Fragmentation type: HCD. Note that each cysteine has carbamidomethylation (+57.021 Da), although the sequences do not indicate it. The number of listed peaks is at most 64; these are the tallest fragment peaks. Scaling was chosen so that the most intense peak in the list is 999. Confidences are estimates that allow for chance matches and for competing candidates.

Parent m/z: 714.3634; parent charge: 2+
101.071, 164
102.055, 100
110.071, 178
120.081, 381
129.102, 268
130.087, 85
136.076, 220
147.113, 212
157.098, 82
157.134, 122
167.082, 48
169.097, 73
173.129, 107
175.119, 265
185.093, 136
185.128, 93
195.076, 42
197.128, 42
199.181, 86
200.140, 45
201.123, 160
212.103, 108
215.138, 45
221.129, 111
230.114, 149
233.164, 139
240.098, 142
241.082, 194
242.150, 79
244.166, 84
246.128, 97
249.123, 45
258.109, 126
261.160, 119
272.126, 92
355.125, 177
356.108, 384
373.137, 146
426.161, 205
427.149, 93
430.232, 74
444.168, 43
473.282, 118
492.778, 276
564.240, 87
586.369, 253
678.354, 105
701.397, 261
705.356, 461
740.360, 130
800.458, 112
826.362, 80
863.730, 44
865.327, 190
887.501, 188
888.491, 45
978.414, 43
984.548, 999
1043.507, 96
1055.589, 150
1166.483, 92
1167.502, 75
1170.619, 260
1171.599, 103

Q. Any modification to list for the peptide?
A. Modifications to report: none.

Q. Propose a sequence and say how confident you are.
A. QEDAPSVDIANIR (prob. 99%)

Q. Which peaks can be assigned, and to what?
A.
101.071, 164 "a1+"
102.055, 100 "imm(E)"
110.071, 178 "?"
120.081, 381 "?"
129.102, 268 "?"
130.087, 85 "?"
136.076, 220 "?"
147.113, 212 "?"
157.098, 82 "PS-CO internal"
157.134, 122 "IA-CO internal"
167.082, 48 "PS-H2O internal"
169.097, 73 "AP internal"
173.129, 107 "?"
175.119, 265 "y1+"
185.093, 136 "PS internal"
185.128, 93 "IA internal"
195.076, 42 "?"
197.128, 42 "?"
199.181, 86 "?"
200.140, 45 "?"
201.123, 160 "?"
212.103, 108 "?"
215.138, 45 "?"
221.129, 111 "?"
230.114, 149 "a2+"
233.164, 139 "?"
240.098, 142 "b2-H2O+"
241.082, 194 "b2-NH3+"
242.150, 79 "?"
244.166, 84 "?"
246.128, 97 "?"
249.123, 45 "?"
258.109, 126 "b2+"
261.160, 119 "?"
272.126, 92 "?"
355.125, 177 "b3-H2O+"
356.108, 384 "b3-NH3+"
373.137, 146 "b3+"
426.161, 205 "b4-H2O+"
427.149, 93 "b4-NH3+"
430.232, 74 "?"
444.168, 43 "b4+"
473.282, 118 "y4+"
492.778, 276 "y9++"
564.240, 87 "?"
586.369, 253 "y5+"
678.354, 105 "?"
701.397, 261 "y6+"
705.356, 461 "prec-H2O++"
740.360, 130 "?"
800.458, 112 "y7+"
826.362, 80 "?"
863.730, 44 "?"
865.327, 190 "?"
887.501, 188 "y8+"
888.491, 45 "?"
978.414, 43 "?"
984.548, 999 "y9+"
1043.507, 96 "?"
1055.589, 150 "y10+"
1166.483, 92 "?"
1167.502, 75 "?"
1170.619, 260 "y11+"
1171.599, 103 "?"

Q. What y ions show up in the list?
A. y1, y4, y5, y6, y7, y8, y9, y10 and y11.

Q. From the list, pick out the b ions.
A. b2, b3 and b4.